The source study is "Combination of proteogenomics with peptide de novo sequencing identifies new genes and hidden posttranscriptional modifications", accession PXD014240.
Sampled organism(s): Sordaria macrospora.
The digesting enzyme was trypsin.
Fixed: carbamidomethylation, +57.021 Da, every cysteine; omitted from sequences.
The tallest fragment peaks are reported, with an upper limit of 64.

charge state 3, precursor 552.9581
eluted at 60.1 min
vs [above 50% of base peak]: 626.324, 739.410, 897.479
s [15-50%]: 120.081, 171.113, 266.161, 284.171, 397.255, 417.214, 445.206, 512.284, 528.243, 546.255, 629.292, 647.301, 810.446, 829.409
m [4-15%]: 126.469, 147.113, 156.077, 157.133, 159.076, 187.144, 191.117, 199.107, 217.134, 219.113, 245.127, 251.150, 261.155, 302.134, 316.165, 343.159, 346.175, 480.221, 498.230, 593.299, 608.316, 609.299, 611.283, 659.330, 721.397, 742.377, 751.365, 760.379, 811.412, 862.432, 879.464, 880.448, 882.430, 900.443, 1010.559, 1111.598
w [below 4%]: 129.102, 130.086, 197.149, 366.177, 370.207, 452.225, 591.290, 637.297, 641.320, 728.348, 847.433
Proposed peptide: TPFAETLSAINDLHK
How sure: good
Mods: none; Formula: C74H117N19O24; Monoisotopic mass: 1655.8519 Da; Bonds covered: 13 of 14; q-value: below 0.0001; From protein: NADP-dependent oxidoreductase domain-containing protein (SMACR_09251, A0A8S8ZJJ8); Protein positions: 162-176; Order not fixed by the main ion series: T1-P2
Fragment assignments:
626.324 y5
897.479 y8
739.410 y6
629.292 b6-H2O
810.446 y7
647.301 b6
284.171 y2
546.255 b5
120.081 immonium F
829.409 b8-H2O
266.161 y2-H2O
171.113 a2
445.206 int PFAE
512.284 y4
397.255 y3
528.243 b5-H2O
417.214 b4
316.165 int PFA
609.299 y5-NH3
199.107 b2
480.221 int NDLH
742.377 b7-H2O
217.134 int PF-CO
219.113 int FA
346.175 b3
1010.559 y9
251.150 int LH
245.127 int PF
147.113 y1
900.443 b9-H2O
760.379 b7
302.134 int AET
1111.598 y10
191.117 int FA-CO
159.076 int SA
343.159 int IND
879.464 y8-H2O
608.316 y5-H2O
880.448 y8-NH3
721.397 y6-H2O
130.086 y1-NH3
370.207 y6^2
366.177 int DLH
129.102 y1-H2O